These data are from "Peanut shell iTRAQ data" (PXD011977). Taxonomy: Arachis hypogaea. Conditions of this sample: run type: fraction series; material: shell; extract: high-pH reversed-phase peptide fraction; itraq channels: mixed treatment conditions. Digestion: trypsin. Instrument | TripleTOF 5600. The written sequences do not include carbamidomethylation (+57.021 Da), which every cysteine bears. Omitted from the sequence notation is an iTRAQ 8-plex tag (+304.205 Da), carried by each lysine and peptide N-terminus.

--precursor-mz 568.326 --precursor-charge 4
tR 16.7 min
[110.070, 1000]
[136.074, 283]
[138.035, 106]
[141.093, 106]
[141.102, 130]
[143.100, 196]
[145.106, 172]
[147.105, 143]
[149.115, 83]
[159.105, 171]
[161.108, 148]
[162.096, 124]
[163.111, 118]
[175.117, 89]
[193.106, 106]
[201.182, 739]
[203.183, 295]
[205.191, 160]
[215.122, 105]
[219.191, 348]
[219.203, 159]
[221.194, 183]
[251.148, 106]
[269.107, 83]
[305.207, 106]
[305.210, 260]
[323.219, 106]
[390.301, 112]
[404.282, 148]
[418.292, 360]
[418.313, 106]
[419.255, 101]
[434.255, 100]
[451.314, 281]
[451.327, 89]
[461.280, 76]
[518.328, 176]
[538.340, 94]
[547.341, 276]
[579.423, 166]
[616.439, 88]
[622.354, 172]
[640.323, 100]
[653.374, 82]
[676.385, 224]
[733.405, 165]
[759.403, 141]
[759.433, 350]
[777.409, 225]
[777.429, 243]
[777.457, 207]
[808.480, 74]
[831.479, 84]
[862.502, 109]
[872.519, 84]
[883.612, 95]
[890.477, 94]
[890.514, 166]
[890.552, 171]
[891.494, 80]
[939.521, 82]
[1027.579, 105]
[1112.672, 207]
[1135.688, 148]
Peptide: IEETLHMGGN(+0.98)KK
Confidence: 85%
Lower-ranked matches: IEETLHMGGNKK with an M+1 precursor (5%)
The extra dalton could be deamidation or an isotope peak.
Calculated mass: 2269.2868 Da; Bond coverage: 9 of 11; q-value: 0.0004; Source protein: Uncharacterized protein (Ahy_A06g029141, A0A445CSM1); Taxon: Arachis hypogaea; Neutral mass: 2269.275 Da
Peak assignments (best match): y1+ at 451.314, y2+ at 883.612, y5+ at 1112.672, y10++ at 862.502, b1+ at 418.292, b2+ at 547.341, b3+ at 676.385, b4+ at 777.429, b5+ at 890.514, b6+ at 1027.579, b4-H2O+ at 759.433, b5-H2O+ at 872.519, a1+ at 390.301, immonium H at 110.070, tag ion at 305.210